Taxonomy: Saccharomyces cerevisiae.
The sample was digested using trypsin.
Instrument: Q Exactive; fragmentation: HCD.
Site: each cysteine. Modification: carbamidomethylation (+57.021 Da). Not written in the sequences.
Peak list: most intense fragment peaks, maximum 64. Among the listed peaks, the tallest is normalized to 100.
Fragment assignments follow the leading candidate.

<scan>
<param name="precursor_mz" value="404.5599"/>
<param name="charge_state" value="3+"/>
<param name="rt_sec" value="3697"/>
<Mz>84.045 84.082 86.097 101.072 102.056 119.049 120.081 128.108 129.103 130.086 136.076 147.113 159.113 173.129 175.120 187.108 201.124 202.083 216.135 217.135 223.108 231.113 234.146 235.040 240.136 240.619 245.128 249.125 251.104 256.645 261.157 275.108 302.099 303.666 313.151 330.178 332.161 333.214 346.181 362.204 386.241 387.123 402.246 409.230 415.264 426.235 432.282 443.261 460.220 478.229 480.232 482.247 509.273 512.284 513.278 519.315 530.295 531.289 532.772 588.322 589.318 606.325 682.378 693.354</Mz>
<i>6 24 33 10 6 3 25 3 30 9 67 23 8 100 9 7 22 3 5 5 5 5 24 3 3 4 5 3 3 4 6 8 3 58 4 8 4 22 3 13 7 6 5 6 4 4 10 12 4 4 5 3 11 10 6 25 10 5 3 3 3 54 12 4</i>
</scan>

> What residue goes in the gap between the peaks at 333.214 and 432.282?
The gap is 99.068, which matches valine (V), residue mass 99.068.

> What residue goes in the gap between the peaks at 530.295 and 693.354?
It works out to 163.059, which fits tyrosine (Y) (residue mass 163.063).

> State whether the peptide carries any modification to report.
No reportable modification.

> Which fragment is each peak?
y1 147.11; y2 234.15; y3 333.21; y4 432.28; y5 519.32; y6 682.38; b2 216.14; b3 330.18; b4 443.26; b5 530.30; b6 693.35; y1-H2O 129.10; y1-NH3 130.09; b3-NH3 313.15; b4-NH3 426.24; b5-H2O 512.28; b5-H2O++ 256.65; a4 415.26; NLSY internal 478.23; immonium K-NH3 84.08; immonium L/I 86.10; immonium Y 136.08

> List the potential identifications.
KSNLSYSVVSK
How sure: high, 99%
Lower-ranked matches: n/a